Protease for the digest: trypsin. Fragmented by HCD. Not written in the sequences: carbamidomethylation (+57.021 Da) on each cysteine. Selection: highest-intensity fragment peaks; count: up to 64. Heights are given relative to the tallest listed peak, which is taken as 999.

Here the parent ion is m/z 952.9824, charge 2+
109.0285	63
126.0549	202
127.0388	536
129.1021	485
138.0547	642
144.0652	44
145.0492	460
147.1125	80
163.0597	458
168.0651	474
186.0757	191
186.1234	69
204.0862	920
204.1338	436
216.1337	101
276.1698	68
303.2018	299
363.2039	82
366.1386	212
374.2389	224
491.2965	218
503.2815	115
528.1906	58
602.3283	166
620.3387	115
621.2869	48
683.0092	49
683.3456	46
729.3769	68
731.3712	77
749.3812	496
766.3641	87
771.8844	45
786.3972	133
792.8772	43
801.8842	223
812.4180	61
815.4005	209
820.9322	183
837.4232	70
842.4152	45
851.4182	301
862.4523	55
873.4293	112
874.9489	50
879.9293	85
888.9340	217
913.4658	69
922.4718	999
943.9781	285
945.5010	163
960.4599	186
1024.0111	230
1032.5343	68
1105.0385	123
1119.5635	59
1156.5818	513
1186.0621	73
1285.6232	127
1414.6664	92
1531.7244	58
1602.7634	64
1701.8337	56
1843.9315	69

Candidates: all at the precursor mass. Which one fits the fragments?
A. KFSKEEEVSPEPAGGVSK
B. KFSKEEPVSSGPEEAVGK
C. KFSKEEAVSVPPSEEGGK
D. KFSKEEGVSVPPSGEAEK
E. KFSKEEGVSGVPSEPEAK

Option B.

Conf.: 99%
Fragment ions:
129.10  y1-H2O
147.11  y1
186.12  y2-H2O
204.13  y2
216.13  int. SK
276.17  b2
303.20  y3
363.20  b3
374.24  y4
491.30  b4
503.28  y5
602.33  b5-H2O
620.34  b5
729.38  y7
731.37  b6-H2O
749.38  b6
766.36  b14 2+
771.88  y15 2+
786.40  y8
792.88  b15-H2O 2+
801.88  b15 2+
815.40  y16 2+
842.42  b16-H2O 2+
851.42  b16 2+
873.43  y9
879.93  b17 2+
888.93  y17 2+
943.98  p-H2O 2+
945.50  b8
960.46  y10
1032.53  b9
1119.56  b10
1156.58  y12
1285.62  y13
1414.67  y14
1531.72  b14
1602.76  b15
1701.83  b16